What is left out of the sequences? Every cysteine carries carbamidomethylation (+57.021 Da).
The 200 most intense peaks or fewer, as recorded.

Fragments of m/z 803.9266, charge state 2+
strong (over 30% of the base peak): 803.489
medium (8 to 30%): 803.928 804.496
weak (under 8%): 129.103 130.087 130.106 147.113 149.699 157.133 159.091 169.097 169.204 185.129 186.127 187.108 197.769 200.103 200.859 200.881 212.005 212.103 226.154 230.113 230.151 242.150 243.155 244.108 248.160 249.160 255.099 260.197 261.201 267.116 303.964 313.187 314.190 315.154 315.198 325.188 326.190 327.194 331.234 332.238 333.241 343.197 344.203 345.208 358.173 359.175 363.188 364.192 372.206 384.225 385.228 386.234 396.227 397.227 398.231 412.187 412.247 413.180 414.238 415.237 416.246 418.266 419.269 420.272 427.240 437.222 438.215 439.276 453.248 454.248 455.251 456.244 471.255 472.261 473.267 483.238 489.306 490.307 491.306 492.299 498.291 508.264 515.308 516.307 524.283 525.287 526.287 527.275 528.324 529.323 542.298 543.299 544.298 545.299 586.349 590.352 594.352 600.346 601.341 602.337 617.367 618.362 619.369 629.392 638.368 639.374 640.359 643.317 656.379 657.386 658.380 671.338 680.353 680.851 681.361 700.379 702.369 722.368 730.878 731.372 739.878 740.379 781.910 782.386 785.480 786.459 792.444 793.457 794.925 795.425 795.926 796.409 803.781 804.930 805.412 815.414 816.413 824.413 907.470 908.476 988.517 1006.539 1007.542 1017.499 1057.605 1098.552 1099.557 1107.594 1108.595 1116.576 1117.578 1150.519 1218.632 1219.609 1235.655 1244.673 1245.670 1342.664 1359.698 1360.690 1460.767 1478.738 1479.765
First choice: KGWQTVDTTVKDTK (high, 99%)
PTMs: none
Chemical formula: C70H115N19O24
Calculated monoisotopic mass: 1605.8362 Da
Precursor error: +1.5 ppm
Bond coverage: 12 of 13
From protein: Titin (Ttn, A2ASS6)
Location: 15917-15930
Taxon: Mus musculus
Precursor neutral mass: 1605.839 Da
Peak assignments:
m/z 147.113: y1
m/z 248.160: y2
m/z 363.188: y3
m/z 590.352: y5
m/z 792.444: y7
m/z 907.470: y8
m/z 454.248: y8 2+
m/z 1006.539: y9
m/z 1107.594: y10
m/z 1235.655: y11
m/z 1478.738: y13
m/z 739.878: y13 2+
m/z 186.127: b2
m/z 372.206: b3
m/z 700.379: b6
m/z 815.414: b7
m/z 1017.499: b9
m/z 1116.576: b10
m/z 1244.673: b11
m/z 1359.698: b12
m/z 680.353: b12 2+
m/z 1460.767: b13
m/z 730.878: b13 2+
m/z 129.103: y1-H2O
m/z 130.087: y1-NH3
m/z 230.151: y2-H2O
m/z 473.267: y4-H2O
m/z 988.517: y9-H2O
m/z 1218.632: y11-NH3
m/z 702.369: y12-H2O 2+
m/z 731.372: y13-NH3 2+
m/z 169.097: b2-NH3
m/z 483.238: b4-NH3
m/z 1098.552: b10-H2O
m/z 1342.664: b12-NH3
m/z 671.338: b12-H2O 2+
m/z 722.368: b13-NH3 2+
m/z 344.203: a3
m/z 794.925: p-H2O 2+
m/z 803.928: p 2+
m/z 343.197: VKD internal
m/z 159.091: Imm-W
m/z 130.106: y1-H2O 13C
m/z 345.208: a3 13C
m/z 364.192: y3 13C
m/z 680.851: b12 2+ 13C
m/z 740.379: y13 2+ 13C
m/z 795.425: p-H2O 2+ 13C
m/z 795.926: p-H2O 2+ 13C2
m/z 816.413: b7 13C
m/z 908.476: y8 13C
m/z 1007.542: y9 13C
m/z 1099.557: b10-H2O 13C
m/z 1108.595: y10 13C
m/z 1117.578: b10 13C
m/z 1245.670: b11 13C
m/z 1360.690: b12 13C

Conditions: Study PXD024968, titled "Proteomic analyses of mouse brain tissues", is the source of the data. Sample organism: Mus musculus. Protease: trypsin. The peptide ions were fragmented by HCD; the mass spectrometer was Q Exactive HF.